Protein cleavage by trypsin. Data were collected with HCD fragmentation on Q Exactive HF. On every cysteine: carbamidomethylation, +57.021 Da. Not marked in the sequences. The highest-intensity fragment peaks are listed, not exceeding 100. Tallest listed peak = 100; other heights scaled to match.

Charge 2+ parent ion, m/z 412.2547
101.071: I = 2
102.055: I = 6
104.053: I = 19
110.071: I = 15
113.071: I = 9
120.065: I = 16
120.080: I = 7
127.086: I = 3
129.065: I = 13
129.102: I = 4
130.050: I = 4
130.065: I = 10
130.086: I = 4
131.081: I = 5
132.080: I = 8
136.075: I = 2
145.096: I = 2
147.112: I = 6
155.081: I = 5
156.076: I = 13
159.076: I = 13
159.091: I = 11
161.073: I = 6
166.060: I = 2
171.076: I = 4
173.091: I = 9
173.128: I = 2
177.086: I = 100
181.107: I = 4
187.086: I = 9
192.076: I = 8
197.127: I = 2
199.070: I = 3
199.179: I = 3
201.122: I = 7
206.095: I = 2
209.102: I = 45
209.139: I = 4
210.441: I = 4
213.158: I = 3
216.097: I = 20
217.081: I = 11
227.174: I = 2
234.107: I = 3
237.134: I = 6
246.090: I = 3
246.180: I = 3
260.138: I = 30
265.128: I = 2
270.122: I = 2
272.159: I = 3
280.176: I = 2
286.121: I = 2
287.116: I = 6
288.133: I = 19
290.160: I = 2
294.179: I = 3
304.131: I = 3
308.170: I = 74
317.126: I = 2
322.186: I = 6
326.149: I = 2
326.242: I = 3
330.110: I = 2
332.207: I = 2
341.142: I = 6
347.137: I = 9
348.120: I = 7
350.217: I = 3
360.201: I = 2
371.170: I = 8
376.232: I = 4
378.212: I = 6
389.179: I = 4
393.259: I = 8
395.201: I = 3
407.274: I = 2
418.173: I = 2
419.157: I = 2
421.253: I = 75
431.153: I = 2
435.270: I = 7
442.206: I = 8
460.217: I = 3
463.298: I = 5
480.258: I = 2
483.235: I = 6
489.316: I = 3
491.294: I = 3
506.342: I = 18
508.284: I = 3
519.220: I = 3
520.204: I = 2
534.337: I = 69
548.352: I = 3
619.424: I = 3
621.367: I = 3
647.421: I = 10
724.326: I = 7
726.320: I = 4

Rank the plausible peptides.
AHVILISA 95%

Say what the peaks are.
177.086 = y2+ +SA, 209.102 = b2+ +AH, 308.170 = b3+ +V, 421.253 = b4+ +I, 534.337 = b5+ +L, 647.421 = b6+ +I, 159.076 = y2-H2O+, 272.159 = y3-H2O+, 290.160 = b3-H2O+, 181.107 = a2+, 280.176 = a3+, 393.259 = a4+, 506.342 = a5+, 619.424 = a6+, 173.128 = int. IS-CO, 199.179 = int. IL-CO, 201.122 = int. IS, 209.139 = int. HV-CO, 213.158 = int. VI, 227.174 = int. IL, 237.134 = int. HV, 326.242 = int. VIL, 350.217 = int. HVI, 463.298 = int. HVIL, 110.071 = Imm-H

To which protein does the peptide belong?
Guanylate cyclase (LOC116296150, A0A6P8HXB2, Actinia tenebrosa), residues 240 to 247.

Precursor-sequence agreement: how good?
By calculation the m/z is 412.2554, which means an error of -1.8 ppm.

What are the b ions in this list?
b2, b3, b4, b5 and b6.